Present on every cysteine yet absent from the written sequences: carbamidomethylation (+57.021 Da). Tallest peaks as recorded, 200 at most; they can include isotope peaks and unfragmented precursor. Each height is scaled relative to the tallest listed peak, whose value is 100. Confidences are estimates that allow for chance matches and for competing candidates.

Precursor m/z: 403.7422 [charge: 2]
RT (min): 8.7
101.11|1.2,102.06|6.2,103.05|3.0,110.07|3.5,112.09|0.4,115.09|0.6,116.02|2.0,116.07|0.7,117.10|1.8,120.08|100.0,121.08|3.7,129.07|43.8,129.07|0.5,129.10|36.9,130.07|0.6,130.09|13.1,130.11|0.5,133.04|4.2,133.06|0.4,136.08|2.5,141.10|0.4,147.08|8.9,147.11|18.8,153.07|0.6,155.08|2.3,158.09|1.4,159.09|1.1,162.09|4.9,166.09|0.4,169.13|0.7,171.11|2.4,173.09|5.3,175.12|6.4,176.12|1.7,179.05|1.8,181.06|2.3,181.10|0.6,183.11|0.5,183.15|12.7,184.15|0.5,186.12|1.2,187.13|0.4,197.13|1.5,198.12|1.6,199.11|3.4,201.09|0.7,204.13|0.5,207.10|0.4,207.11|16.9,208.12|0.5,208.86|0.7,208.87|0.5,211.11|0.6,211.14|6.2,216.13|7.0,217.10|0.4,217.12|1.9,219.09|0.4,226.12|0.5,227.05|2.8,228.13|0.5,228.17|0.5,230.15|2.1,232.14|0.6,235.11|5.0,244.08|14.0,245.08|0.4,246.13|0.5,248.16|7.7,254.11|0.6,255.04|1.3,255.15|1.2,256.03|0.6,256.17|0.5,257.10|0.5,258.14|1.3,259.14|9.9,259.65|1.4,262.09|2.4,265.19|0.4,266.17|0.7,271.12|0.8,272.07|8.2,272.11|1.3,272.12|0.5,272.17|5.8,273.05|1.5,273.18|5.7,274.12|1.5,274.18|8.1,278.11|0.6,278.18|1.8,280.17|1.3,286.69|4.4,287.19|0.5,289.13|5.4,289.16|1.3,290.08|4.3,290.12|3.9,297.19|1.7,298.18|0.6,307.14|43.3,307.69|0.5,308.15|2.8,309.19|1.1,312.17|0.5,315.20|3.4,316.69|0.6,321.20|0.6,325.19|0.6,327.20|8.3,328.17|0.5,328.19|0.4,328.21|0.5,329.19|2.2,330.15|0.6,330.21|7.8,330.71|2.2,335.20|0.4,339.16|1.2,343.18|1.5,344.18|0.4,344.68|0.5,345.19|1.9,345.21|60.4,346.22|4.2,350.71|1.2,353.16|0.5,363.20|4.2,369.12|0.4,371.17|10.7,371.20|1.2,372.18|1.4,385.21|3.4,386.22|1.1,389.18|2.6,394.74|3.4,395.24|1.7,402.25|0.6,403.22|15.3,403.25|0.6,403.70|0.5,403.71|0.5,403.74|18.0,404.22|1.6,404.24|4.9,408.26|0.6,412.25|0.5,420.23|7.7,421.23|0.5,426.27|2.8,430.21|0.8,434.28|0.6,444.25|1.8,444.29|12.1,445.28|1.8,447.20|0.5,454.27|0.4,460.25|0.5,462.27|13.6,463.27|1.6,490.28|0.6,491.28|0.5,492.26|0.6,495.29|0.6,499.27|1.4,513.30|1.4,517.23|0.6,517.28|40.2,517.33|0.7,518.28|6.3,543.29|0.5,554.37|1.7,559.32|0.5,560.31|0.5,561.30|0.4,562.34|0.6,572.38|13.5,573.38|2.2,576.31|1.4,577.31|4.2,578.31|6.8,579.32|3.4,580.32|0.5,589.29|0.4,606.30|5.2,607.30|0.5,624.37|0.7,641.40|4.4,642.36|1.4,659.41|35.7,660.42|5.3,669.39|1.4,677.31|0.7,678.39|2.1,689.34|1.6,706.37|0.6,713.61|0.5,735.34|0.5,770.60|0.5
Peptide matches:
- FSKVPTK (99%)
Mods: none; Molecular formula: C38H63N9O10; Calculated monoisotopic mass: 805.4698 Da; Backbone bonds with an ion: 6 of 6; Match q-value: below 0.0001; Precursor neutral mass: 805.470 Da; Stretches of unproven order: none
Fragment ions: 101.11 = K immonium | 120.08 = F immonium | 121.08 = F immonium iso1 | 129.10 = y1-H2O | 130.09 = y1-NH3 | 130.11 = y1-H2O iso1 | 147.11 = y1 | 169.13 = int VP-CO | 171.11 = int PT-CO | 181.10 = int PT-H2O | 197.13 = int VP | 198.12 = int SK-H2O | 199.11 = int PT | 207.11 = a2 | 208.12 = a2 iso1 | 216.13 = int SK | 217.10 = b2-H2O | 228.17 = int KV | 230.15 = y2-H2O | 235.11 = b2 | 248.16 = y2 | 278.18 = y5-NH3++ | 280.17 = b5++ | 286.69 = y5++ | 287.19 = y5++ iso1 | 297.19 = int SKV-H2O | 298.18 = int VPT | 315.20 = int SKV | 321.20 = y6-H2O++ | 327.20 = y3-H2O | 328.19 = y3-NH3 | 328.21 = y3-H2O iso1 | 330.21 = y6++ | 330.71 = y6++ iso1 | 345.19 = b3-H2O | 345.21 = y3 | 346.22 = y3 iso1 | 363.20 = b3 | 394.74 = prec-H2O++ | 395.24 = prec-H2O++ iso1 | 403.74 = prec++ | 404.24 = prec++ iso1 | 412.25 = int SKVP | 426.27 = y4-H2O | 434.28 = a4 | 444.29 = y4 | 462.27 = b4 | 463.27 = b4 iso1 | 554.37 = y5-H2O | 559.32 = b5 | 572.38 = y5 | 573.38 = y5 iso1 | 641.40 = y6-H2O | 642.36 = b6-H2O | 659.41 = y6 | 660.42 = y6 iso1

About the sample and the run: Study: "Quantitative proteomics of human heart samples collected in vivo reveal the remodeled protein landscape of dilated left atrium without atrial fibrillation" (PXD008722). Origin (species): Homo sapiens. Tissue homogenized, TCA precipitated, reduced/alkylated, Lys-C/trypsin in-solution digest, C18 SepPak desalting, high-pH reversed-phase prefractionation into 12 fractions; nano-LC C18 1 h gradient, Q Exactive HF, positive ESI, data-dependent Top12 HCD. The sample: material: right atrium biopsy; clinical group: mitral valve regurgitation; fraction: 6. Peptides were generated by digestion with trypsin. The fragments were produced by HCD.